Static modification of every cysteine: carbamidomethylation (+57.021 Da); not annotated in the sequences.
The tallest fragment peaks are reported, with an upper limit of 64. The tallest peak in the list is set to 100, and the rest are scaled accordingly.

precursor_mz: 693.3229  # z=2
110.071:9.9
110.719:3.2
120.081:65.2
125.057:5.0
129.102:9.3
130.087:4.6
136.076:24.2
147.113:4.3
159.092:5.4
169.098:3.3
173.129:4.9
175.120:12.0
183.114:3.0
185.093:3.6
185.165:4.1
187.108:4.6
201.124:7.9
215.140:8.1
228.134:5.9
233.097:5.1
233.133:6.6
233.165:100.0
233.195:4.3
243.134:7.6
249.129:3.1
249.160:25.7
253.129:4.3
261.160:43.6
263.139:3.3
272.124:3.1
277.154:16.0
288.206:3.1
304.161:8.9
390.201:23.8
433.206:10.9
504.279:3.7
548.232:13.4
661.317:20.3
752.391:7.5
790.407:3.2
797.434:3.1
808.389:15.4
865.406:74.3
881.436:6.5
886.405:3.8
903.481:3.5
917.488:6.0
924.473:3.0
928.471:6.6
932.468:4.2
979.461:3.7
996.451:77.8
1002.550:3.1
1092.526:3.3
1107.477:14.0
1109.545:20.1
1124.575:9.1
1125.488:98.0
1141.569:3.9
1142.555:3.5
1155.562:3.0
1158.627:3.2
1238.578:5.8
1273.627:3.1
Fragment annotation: 120.081 [imm(F)] | 175.120 [y1+] | 215.140 [int(IE-CO)] | 233.165 [a2+] | 243.134 [int(IE)] | 261.160 [b2+] | 304.161 [y2+] | 390.201 [b3+] | 433.206 [y3+] | 548.232 [y4+] | 661.317 [y5+] | 808.389 [y6+] | 865.406 [y7+] | 996.451 [y8+] | 1107.477 [y9-H2O+] | 1125.488 [y9+] | 1238.578 [y10+]
Proposed sequence: FIEMGFIDEER [99%]
Mods: none
Calculated mass: 1384.6333 Da
Mass error: -1.5 ppm
Explained intensity: 68%
Source protein: Prolyl endopeptidase FAP (Fap, P97321)
Location: 607-617
Organism: Mus musculus
Observed mass: 1384.631 Da
Order taken from the database: none

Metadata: Sample species: Mus musculus. The sample: material: primary myoblasts; genotype: floxed control (Tnf flox); time: 2 days differentiation; extract: cytoplasmic protein fraction. Digested with trypsin. Peptides were fragmented with HCD and the spectra were recorded on Orbitrap Exploris 480.